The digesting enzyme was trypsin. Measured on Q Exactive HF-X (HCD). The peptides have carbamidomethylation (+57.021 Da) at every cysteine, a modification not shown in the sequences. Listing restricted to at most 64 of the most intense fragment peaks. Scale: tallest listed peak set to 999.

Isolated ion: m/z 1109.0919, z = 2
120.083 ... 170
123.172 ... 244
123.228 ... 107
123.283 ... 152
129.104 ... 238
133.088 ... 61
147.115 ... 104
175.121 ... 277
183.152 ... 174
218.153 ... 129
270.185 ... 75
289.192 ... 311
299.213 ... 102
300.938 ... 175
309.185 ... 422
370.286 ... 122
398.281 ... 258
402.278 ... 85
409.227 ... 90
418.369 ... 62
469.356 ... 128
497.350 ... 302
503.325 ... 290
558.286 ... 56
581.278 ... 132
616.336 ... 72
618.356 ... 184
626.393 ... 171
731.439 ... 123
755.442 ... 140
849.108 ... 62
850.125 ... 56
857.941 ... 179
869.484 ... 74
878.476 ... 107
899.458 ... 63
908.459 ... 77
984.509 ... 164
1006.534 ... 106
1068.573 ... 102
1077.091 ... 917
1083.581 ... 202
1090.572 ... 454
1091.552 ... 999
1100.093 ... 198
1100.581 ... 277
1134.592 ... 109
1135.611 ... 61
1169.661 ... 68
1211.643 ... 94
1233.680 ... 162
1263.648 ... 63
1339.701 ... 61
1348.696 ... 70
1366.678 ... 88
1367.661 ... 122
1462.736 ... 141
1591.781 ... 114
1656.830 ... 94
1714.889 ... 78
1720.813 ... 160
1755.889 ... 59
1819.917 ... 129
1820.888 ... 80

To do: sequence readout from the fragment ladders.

The neutral mass calculated from the precursor m/z 1109.0919 and charge 2+ is 2216.169 Da.

Start at 19.018 (water plus a proton) and follow the y series from the C-terminus:
y1 147.115: +128.097 = K
y2 218.153: +71.038 = A
y3 289.192: +71.039 = A
y4 402.278: +113.086 = L/I
y5 503.325: +101.047 = T
y6 618.356: +115.031 = D
y7 731.439: +113.083 = L/I
y8 878.476: +147.037 = M(+15.99)
y9 1006.534: +128.058 = Q
y10 1134.592: +128.058 = Q
y11 1233.680: +99.088 = V
y12 1348.696: +115.016 = D
y13 1462.736: +114.040 = N
y14 1591.781: +129.045 = E
y15 1720.813: +129.032 = E
Step from the last y ion to MH+: 496.36 = an unresolved gap

From the N-terminus, the b series, with one proton (1.007) as its origin:
b? 299.213: +298.206 = an unresolved gap
b? 398.281: +99.068 = V
b? 497.350: +99.069 = V
b? 626.393: +129.043 = E
b? 755.442: +129.049 = E
b? 869.484: +114.042 = N
b? 984.509: +115.025 = D
b? 1083.581: +99.072 = V
b? 1211.643: +128.062 = Q
b? 1339.701: +128.058 = Q

These singly charged ions give only part of the sequence: <gap 298.206>VVEENDVQQM(ox)LDTLAAK. I and L are not distinguished.

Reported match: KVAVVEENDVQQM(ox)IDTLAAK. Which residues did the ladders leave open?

298.206 = KVA (calculated 298.200)
Its calculated mass is 2216.136 Da, and the precursor gives 2216.169.

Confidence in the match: 0.99
Annotated peaks:
- 129.104: y1-H2O
- 147.115: y1
- 218.153: y2
- 270.185: internal VAV
- 289.192: y3
- 299.213: b3
- 370.286: a4
- 398.281: b4
- 402.278: y4
- 469.356: a5
- 497.350: b5
- 503.325: y5
- 618.356: y6
- 626.393: b6
- 731.439: y7
- 755.442: b7
- 857.941: b15++
- 869.484: b8
- 878.476: y8
- 899.458: b16-H2O++
- 908.459: b16++
- 984.509: b9
- 1006.534: y9
- 1077.091: parent-CH4SO++
- 1083.581: b10
- 1100.093: parent-H2O++
- 1100.581: parent-NH3++
- 1134.592: y10
- 1169.661: y11-CH4SO
- 1211.643: b11
- 1233.680: y11
- 1339.701: b12
- 1348.696: y12
- 1462.736: y13
- 1591.781: y14
- 1656.830: y15-CH4SO
- 1720.813: y15
- 1755.889: y16-CH4SO
- 1819.917: y16